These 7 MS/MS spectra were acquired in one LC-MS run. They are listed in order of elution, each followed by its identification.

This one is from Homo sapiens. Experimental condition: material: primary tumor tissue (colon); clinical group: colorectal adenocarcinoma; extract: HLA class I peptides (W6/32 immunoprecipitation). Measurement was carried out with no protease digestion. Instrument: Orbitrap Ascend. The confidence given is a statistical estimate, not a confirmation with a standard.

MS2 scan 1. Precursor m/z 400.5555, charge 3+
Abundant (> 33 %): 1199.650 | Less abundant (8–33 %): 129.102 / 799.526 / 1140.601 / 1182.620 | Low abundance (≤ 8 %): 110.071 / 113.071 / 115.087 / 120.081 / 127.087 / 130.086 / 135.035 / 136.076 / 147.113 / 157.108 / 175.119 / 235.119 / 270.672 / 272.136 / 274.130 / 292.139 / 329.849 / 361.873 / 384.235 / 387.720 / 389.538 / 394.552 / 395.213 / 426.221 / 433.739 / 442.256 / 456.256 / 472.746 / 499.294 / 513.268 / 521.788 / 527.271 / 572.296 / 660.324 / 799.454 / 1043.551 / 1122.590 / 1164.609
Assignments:
| m/z | ion |
|---|---|
| 175.119 | y1 +R |
| 426.221 | y3 +HN |
| 660.324 | y5 +FS |
| 472.746 | y7++ +QR |
| 1043.551 | y8 +V |
| 384.235 | b3 +RVQ |
| 270.672 | b4++ +R |
| 387.720 | b6++ +FS |
| 456.256 | b7++ +H |
| 513.268 | b8++ +N |
| 157.108 | y1-H2O |
| 272.136 | y2-NH3 |
| 120.081 | b2-NH3++ |
| 394.552 | p-H2O+++ |
| 1199.650 | p |
| 110.071 | immonium H |
Peptide matches: {"RVQRFSHNR": "probable, 90%"}
Mods: none

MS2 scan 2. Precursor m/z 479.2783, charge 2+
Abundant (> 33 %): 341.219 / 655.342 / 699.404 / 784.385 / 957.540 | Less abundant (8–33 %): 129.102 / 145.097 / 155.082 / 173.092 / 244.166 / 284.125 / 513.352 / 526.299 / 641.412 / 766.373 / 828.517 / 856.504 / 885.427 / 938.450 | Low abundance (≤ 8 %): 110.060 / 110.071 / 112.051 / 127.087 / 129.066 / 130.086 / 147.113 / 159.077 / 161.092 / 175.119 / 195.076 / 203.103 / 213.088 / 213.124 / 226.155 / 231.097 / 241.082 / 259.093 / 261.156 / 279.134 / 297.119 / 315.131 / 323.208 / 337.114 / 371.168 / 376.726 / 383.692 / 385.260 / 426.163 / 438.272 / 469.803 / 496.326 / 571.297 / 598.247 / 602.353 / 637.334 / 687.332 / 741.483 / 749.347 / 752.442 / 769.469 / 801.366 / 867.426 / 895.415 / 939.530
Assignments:
| m/z | ion |
|---|---|
| 147.113 | y1 +K |
| 513.352 | y4 +PLR |
| 641.412 | y5 +Q |
| 769.469 | y6 +Q |
| 856.504 | y7 +S |
| 655.342 | b6 |
| 129.102 | y1-H2O |
| 130.086 | y1-NH3 |
| 496.326 | y4-NH3 |
| 752.442 | y6-NH3 |
| 376.726 | y6-NH3++ |
| 637.334 | b6-H2O |
| 161.092 | a2 |
Peptide matches: {"TSQQPLRK": "confident, 99%"}
Mods: none
Probably mixed in: ATEEGQPPK [z=2] - b2 173.092, y2 244.166, y3 341.219, y5 526.299, y7 784.385, y8 885.427

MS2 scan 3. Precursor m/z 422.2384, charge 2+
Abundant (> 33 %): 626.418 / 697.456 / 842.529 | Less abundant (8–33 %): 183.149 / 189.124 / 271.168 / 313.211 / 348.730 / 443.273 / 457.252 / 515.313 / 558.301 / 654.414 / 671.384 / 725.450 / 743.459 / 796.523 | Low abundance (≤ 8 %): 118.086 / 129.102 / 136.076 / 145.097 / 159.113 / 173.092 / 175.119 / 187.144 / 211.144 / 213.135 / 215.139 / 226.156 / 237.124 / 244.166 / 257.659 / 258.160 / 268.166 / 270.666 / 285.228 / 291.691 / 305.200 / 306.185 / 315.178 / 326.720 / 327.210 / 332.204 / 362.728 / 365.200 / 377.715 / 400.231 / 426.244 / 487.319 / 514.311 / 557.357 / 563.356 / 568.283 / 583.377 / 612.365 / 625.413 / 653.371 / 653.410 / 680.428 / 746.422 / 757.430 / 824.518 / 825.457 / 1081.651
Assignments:
| m/z | ion |
|---|---|
| 175.119 | y1 +R |
| 400.231 | y4 +GPA |
| 457.252 | y5 +G |
| 558.301 | y6 +T |
| 671.384 | y7 +L |
| 173.092 | b2 +AT |
| 653.371 | y7-H2O |
| 377.715 | y8-H2O++ |
| 268.166 | b3-H2O |
| 145.097 | a2 |
Peptide matches: {"ATLTGGPAR": "probable, 90%"}
Mods: none

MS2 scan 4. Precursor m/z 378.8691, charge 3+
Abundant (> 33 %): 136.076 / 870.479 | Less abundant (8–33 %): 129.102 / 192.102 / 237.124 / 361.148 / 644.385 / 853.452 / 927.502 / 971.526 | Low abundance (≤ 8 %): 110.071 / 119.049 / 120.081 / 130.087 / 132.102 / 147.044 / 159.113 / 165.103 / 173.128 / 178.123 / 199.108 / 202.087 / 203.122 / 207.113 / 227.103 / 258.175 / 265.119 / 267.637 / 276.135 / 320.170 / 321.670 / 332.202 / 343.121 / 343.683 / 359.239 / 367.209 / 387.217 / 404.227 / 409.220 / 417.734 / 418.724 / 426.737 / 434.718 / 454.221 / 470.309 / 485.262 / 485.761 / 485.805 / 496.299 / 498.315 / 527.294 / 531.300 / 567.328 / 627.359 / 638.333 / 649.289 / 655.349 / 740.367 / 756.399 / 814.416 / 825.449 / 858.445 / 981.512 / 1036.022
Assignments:
| m/z | ion |
|---|---|
| 132.102 | y1 +L |
| 359.239 | y3 +RA |
| 258.175 | y4++ +R |
| 644.385 | y5 +E |
| 387.217 | y6++ +E |
| 870.479 | y7 +P |
| 971.526 | y8 +T |
| 265.119 | b2 +YT |
| 498.315 | y4-NH3 |
| 627.359 | y5-NH3 |
| 756.399 | y6-NH3 |
| 853.452 | y7-NH3 |
| 426.737 | y7-H2O++ |
| 237.124 | a2 |
| 199.108 | int(TP) |
| 227.103 | int(PE) |
| 136.076 | immonium Y |
Peptide matches: {"YTPEERRAL": "confident, 99%"}
Mods: none

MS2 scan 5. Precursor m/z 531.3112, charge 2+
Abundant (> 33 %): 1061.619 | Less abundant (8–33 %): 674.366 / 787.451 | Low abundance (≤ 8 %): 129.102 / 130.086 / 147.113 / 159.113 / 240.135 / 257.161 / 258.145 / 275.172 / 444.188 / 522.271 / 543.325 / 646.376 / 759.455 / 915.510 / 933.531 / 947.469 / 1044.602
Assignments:
| m/z | ion |
|---|---|
| 147.113 | y1 +K |
| 275.172 | y2 +Q |
| 543.325 | b5 |
| 674.366 | b6 +M |
| 787.451 | b7 +I |
| 915.510 | b8 +Q |
| 129.102 | y1-H2O |
| 130.086 | y1-NH3 |
| 257.161 | y2-H2O |
| 258.145 | y2-NH3 |
| 646.376 | a6 |
| 759.455 | a7 |
| 1061.619 | p |
Peptide matches: {"RTATIMIQK": "confident, 99%"}
Mods: none

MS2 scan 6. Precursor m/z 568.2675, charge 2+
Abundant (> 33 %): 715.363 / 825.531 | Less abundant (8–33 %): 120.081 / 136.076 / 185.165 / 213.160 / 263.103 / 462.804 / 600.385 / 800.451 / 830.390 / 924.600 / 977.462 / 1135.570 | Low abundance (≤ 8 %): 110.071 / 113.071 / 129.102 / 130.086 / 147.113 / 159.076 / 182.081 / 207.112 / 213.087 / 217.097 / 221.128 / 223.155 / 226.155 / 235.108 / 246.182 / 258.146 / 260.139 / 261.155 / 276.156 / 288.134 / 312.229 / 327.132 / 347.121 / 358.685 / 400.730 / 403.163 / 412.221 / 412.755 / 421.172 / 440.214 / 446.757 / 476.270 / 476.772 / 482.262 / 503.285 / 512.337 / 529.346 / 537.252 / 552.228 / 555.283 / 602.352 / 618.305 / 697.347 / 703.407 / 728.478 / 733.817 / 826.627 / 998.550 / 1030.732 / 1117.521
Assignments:
| m/z | ion |
|---|---|
| 147.113 | y1 +K |
| 276.156 | y2 +E |
| 503.285 | y4 +NL |
| 618.305 | y5 +D |
| 715.363 | y6 +P |
| 830.390 | y7 +D |
| 977.462 | y8 +F |
| 159.076 | b2 +GT |
| 421.172 | b4 +FD |
| 129.102 | y1-H2O |
| 130.086 | y1-NH3 |
| 258.146 | y2-H2O |
| 697.347 | y6-H2O |
| 288.134 | b3-H2O |
| 403.163 | b4-H2O |
| 213.087 | int(DP) |
| 235.108 | int(FD-CO) |
| 263.103 | int(FD) |
| 327.132 | int(PDN) |
| 440.214 | int(PDNL) |
| 120.081 | immonium F |
Peptide matches: {"GTFDPDNLEK": "confident, 99%"}
Mods: none

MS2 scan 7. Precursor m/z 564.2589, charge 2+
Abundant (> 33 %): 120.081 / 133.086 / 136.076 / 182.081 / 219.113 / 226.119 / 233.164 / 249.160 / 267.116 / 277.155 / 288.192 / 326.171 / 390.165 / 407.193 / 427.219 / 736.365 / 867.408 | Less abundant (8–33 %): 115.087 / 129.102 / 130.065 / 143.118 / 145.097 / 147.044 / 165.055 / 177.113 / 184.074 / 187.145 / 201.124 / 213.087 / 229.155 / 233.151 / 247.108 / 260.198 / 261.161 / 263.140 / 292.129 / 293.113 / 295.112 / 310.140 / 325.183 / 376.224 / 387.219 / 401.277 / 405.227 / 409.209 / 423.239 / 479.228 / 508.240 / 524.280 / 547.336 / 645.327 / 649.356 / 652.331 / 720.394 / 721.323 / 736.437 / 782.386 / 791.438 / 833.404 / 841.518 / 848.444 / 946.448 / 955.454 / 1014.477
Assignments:
| m/z | ion |
|---|---|
| 182.081 | y1 +Y |
| 310.140 | y2 +Q |
| 407.193 | y3 +P |
| 508.240 | y4 +T |
| 833.404 | y7 +PDL |
| 295.112 | b2 +YM |
| 721.323 | b6 |
| 292.129 | y2-H2O |
| 293.113 | y2-NH3 |
| 390.165 | y3-NH3 |
| 267.116 | a2 |
| 326.171 | int(PDL) |
| 427.219 | int(PDLT) |
| 652.331 | int(PDLTPQ) |
| 136.076 | immonium Y |
Peptide matches: {"YMPDLTPQY": "confident, 99%"}
Mods: none